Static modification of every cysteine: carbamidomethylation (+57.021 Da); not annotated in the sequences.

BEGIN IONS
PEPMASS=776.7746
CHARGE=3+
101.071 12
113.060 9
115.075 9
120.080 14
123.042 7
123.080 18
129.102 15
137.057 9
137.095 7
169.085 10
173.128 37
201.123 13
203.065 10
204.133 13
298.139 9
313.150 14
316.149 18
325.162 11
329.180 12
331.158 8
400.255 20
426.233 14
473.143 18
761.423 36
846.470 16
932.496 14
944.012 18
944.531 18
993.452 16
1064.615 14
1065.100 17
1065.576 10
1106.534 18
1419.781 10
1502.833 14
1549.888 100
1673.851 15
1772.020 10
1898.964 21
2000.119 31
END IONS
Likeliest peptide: SIQLDGLVWGASKLVPVGYGIR (90%)
Elemental formula: C108H174N28O29
Precursor mass error: +0.8 ppm
Explained intensity: 46%
Cleavages seen: 6 of 21
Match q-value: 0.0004
Measured neutral mass: 2327.302 Da
Order taken from the database: S1-I2, G6-V8, W9-V15, P16-R22
Peak identities: 761.42 -> y7, 1502.83 -> y14, 1772.02 -> y17 +GLV, 944.01 -> y18(2+) +D, 2000.12 -> y19 +L, 1064.62 -> y20(2+) +Q, 201.12 -> b2 +SI, 329.18 -> b3 +Q, 1549.89 -> b15-H2O, 173.13 -> a2, 400.26 -> internal ASKL, 101.07 -> immonium Q

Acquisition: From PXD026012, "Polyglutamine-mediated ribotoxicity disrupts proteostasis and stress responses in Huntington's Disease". Species listed for the study: Homo sapiens and Mus musculus. Sample conditions: method: HCD, Orbitrap MS/MS peak list (MaxQuant). The protease here was trypsin. Fragment peaks have been charge-reduced to 1+ wherever their charge could be determined.